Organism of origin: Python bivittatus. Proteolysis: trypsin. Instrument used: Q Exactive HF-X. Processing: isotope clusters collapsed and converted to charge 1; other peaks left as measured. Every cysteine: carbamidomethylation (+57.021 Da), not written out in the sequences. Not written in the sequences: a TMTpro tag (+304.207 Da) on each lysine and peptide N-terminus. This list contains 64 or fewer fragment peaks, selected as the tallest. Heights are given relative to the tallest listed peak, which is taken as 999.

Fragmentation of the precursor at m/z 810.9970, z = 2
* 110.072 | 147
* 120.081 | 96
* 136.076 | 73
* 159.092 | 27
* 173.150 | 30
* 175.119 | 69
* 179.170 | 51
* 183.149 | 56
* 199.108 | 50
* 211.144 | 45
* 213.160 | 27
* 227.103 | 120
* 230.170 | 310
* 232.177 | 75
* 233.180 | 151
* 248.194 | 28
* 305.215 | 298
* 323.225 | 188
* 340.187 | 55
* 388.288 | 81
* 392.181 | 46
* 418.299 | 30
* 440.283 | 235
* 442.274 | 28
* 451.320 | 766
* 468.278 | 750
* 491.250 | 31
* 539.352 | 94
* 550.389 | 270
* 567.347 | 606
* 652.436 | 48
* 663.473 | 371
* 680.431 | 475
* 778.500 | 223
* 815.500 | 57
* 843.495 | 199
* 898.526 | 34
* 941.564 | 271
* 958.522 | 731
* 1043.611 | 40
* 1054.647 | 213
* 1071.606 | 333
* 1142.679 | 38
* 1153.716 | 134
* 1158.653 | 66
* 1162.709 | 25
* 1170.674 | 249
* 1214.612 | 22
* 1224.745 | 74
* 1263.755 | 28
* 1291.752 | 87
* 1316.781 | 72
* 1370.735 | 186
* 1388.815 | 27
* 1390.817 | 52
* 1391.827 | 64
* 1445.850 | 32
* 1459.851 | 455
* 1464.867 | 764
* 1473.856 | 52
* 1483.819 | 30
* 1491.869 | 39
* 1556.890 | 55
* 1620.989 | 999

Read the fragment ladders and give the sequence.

Taking the precursor at m/z 810.9970 with its charge of 2+, we get a neutral mass of 1619.979 Da.

Start at 19.018 (water plus a proton) and follow the y series from the C-terminus:
y1 451.320: +432.302 = K(+304.21)
y2 550.389: +99.069 = V
y3 663.473: +113.084 = L/I
y4 778.500: +115.027 = D
y5 941.564: +163.064 = Y
y6 1054.647: +113.083 = L/I
y7 1153.716: +99.069 = V
Interval from the last y ion to the full peptide (MH+): 467.27 = Y with the terminal +304.21

We read the b series from the N-terminus, starting from a proton (1.007):
b1 468.278: +467.271 = Y with the terminal +304.21
b2 567.347: +99.069 = V
b3 680.431: +113.084 = L/I
b4 843.495: +163.064 = Y
b5 958.522: +115.027 = D
b6 1071.606: +113.084 = L/I
b7 1170.674: +99.068 = V
Delta (MH+ - H2O - last b): 432.30 = K(+304.21)

Peptide: YVLYDLVK | calculated mass: 1619.978 Da. The ladders do not distinguish L from I.

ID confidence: confident
Fragment assignments:
1620.989,parent
451.320,y1
468.278,b1
958.522,b5
567.347,b2
680.431,b3
663.473,y3
1071.606,b6
305.215,whole tag
941.564,y5
550.389,y2
1170.674,b7
440.283,a1
778.500,y4
1054.647,y6
843.495,b4
1153.716,y7
539.352,a2
136.076,imm Y
815.500,a4
652.436,a3
392.181,LYD internal
1043.611,a6
1142.679,a7
491.250,VLYD internal
213.160,VL internal